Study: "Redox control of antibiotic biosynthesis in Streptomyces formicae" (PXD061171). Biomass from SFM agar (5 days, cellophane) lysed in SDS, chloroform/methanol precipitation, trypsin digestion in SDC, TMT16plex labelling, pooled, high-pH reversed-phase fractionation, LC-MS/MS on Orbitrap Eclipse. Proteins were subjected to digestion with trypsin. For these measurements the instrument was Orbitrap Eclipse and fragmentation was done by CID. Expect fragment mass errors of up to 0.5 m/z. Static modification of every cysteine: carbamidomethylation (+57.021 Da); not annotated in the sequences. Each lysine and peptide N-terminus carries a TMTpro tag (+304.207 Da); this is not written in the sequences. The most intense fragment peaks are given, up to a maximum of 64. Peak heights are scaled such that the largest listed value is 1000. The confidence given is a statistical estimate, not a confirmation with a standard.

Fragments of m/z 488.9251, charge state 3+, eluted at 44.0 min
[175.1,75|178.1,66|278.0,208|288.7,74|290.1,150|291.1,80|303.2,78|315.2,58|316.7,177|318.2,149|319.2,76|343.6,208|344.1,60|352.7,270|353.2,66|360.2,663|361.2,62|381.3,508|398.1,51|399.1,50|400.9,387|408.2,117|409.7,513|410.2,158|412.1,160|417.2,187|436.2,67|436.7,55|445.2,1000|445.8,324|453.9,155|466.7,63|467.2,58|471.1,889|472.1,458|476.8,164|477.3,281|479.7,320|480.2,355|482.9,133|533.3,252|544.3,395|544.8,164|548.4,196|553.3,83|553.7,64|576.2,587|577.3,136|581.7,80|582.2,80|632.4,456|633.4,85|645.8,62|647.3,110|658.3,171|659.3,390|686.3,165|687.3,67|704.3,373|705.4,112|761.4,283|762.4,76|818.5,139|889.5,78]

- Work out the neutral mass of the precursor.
  That works out to 1463.753 Da: (m/z − 1.00728) × 3.

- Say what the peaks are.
  y1+ = 175.1, y2+ = 303.2, y3+ = 360.2, y5+ = 576.2, y5++ = 288.7, y6+ = 647.3, y7+ = 704.3, y7++ = 352.7, y8++ = 417.2, y9++ = 466.7, b2+ = 533.3, b3+ = 632.4, b4+ = 761.4, b5+ = 818.5, b5++ = 409.7, b6+ = 889.5, b6++ = 445.2, b8++ = 553.3, b9++ = 581.7, b10++ = 645.8, y6-H2O++ = 315.2, y7-H2O+ = 686.3, y7-H2O++ = 343.6, y8-H2O++ = 408.2, b5-H2O++ = 400.9, b6-H2O++ = 436.2, b7-H2O++ = 479.7, b8-H2O++ = 544.3, p-H2O+++ = 482.9, y3+ isotope = 361.2, y5+ isotope = 577.3, b3+ isotope = 633.4, y7+ isotope = 705.4, b4+ isotope = 762.4

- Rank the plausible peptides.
    VEVEGASEGQR 99%

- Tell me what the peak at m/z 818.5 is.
  The peak at m/z 818.5 is the ion b5+, which here means the first 5 residues (VEVEG), charge 1+.

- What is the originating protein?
  Alpha-1,2-mannosidase (KY5_6162c, A0A291QH95), residues 656 to 666.

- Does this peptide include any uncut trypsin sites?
  Zero missed sites.

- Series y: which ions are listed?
  y1, y2, y3, y5, y6, y7, y8 and y9.